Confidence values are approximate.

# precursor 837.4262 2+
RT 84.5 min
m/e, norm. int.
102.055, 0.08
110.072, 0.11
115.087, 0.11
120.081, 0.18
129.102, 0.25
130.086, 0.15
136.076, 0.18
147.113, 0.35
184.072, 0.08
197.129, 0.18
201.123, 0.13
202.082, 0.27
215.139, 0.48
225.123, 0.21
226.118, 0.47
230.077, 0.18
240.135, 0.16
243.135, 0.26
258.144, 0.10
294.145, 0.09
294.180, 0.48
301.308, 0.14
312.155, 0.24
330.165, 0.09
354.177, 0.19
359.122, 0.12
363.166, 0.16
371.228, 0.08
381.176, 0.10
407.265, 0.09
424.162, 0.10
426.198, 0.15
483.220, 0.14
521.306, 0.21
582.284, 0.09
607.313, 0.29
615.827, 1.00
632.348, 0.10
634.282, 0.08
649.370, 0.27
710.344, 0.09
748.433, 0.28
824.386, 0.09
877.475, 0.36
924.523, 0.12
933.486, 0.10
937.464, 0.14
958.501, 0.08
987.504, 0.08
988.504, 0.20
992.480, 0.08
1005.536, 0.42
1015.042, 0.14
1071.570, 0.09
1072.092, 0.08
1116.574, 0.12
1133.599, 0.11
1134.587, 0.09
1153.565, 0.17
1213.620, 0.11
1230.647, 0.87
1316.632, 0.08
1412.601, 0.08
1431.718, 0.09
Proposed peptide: Q(deam)LSNPQQEVQNIFK - 0.99
Mods: deamidation on Q1
Chemical formula: C73H116N20O25
Mass error: -2.5 ppm
Share of listed intensity explained: 72%
Cleavages seen: 12 of 13
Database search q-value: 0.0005
Protein: AP-2 complex subunit alpha-2 (Ap2a2, P17427)
Location: 842-855
Precursor neutral mass: 1672.838 Da
Residues the ladder does not order: Q1-L2
Ion assignments:
147.113,y1
294.180,y2
407.265,y3
521.306,y4
649.370,y5
748.433,y6
877.475,y7
1005.536,y8
1133.599,y9
1230.647,y10
615.827,y10++
1431.718,y12
243.135,b2
330.165,b3
129.102,y1-H2O
130.086,y1-NH3
988.504,y8-NH3
1116.574,y9-NH3
1213.620,y10-NH3
607.313,y10-NH3++
225.123,b2-H2O
312.155,b3-H2O
426.198,b4-H2O
102.055,a1
215.139,a2
184.072,int SN-H2O
201.123,int LS
202.082,int SN
226.118,int PQ
354.177,int PQQ
483.220,int PQQE
582.284,int PQQEV
710.344,int PQQEVQ
120.081,immonium F

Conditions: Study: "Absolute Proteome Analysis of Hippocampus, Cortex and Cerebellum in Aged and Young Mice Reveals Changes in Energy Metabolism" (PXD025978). The analysed material came from Mus musculus. Sample conditions: strain: C57BL/10J; extract: SDS lysate, MED FASP LysC and trypsin digest. Cleaved with trypsin. Fragmentation was carried out by HCD, with Q Exactive HF as the instrument.